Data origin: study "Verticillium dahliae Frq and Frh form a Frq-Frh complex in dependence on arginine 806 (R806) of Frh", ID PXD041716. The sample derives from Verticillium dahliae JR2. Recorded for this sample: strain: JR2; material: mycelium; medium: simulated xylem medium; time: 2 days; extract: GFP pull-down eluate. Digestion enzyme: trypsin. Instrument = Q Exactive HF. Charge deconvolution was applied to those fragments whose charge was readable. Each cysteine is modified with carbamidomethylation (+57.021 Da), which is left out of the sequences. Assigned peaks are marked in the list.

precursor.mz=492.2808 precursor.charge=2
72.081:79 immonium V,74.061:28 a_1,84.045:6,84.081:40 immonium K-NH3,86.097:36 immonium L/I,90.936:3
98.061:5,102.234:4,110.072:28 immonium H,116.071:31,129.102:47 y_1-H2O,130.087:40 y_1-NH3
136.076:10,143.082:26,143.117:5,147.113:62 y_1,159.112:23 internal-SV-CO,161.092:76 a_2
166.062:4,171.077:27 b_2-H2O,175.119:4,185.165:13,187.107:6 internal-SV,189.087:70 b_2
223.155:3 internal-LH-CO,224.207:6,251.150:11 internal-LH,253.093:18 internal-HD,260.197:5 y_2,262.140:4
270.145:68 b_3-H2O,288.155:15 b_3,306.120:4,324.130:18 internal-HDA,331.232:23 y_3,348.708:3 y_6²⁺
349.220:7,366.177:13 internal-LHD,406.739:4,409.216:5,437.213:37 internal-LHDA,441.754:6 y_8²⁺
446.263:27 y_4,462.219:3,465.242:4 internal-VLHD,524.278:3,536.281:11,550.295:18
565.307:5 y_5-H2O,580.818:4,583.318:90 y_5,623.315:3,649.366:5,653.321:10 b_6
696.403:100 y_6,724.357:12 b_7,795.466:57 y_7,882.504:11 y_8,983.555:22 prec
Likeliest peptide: TSVLHDALK (prob. 0.99)
Modified residues: none
Formula: C43H74N12O14
Precursor error: +2.3 ppm
Bonds covered: 8 of 8
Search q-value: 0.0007
Protein match: 40S ribosomal protein S22 (BJF96_g9970, A0A2J8EPX8)
Residues: 4-12
Organism: Verticillium dahliae
Order taken from the database: none